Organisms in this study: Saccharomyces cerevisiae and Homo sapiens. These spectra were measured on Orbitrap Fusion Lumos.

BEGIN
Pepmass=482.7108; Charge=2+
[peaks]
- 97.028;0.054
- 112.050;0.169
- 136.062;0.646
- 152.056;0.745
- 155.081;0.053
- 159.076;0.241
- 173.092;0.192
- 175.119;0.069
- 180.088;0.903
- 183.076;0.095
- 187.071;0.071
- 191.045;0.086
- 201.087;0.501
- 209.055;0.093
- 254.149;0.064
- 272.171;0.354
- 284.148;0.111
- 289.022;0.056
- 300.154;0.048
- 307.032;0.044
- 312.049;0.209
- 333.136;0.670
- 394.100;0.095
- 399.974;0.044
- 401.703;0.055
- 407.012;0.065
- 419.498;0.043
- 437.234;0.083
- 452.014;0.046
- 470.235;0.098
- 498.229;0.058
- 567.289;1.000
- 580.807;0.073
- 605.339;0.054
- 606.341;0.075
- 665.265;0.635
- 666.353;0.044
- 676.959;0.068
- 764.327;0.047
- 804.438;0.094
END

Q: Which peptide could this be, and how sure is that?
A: EAVPES[+79.9663]PR
How sure: high

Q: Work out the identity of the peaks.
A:
| m/z | ion |
|---|---|
| 567.289 | y5-98 |
| 333.136 | y5^2 |
| 665.265 | y5 |
| 201.087 | b2 |
| 272.171 | y2 |
| 173.092 | a2 |
| 284.148 | y5-98^2 |
| 470.235 | y4-98 |
| 394.100 | internal PES[+79.9663] |
| 183.076 | b2-18 |
| 175.119 | y1 |
| 300.154 | b3 |
| 764.327 | y6 |
| 666.353 | y6-98 |

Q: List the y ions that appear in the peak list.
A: y1, y2, y5 and y6.